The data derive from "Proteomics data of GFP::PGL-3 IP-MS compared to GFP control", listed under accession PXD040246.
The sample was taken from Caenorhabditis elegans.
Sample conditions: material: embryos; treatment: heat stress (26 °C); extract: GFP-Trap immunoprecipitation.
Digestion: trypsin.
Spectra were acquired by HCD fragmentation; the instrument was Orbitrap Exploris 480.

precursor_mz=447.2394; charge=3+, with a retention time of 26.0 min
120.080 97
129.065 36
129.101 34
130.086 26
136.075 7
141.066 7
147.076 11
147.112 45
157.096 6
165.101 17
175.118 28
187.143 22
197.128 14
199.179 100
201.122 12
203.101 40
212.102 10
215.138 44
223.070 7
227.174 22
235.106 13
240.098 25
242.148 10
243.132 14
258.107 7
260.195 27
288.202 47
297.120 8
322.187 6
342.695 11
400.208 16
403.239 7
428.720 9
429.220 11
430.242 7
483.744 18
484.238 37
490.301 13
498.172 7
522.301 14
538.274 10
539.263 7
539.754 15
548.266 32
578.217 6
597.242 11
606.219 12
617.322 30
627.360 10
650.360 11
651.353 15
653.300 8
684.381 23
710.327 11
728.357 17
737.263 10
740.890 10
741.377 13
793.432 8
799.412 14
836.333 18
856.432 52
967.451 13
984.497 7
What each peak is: 147.112 -> y1 +K, 260.195 -> y2 +L, 490.301 -> y4 +MV, 627.360 -> y5 +H, 684.381 -> y6 +G, 342.695 -> y6^2+, 799.412 -> y7 +N(+0.98), 400.208 -> y7^2+, 856.432 -> y8 +G, 428.720 -> y8^2+, 984.497 -> y9 +Q, 227.174 -> b2 +II, 129.101 -> y1-H2O, 130.086 -> y1-NH3, 967.451 -> y9-NH3, 484.238 -> y9-NH3^2+, 548.266 -> y10-H2O^2+, 199.179 -> a2
Proposed sequence: IIEQGN(+0.98)GHMVLK, probability 0.99
Elemental formula: C58H98N16O18S
Theoretical neutral mass: 1338.6966 Da
Intensity explained: 39%
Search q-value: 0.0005
From protein: RNA-binding protein RO60 (rop-1, Q27274)
Residues: 111-122
Order taken from the database: M9-V10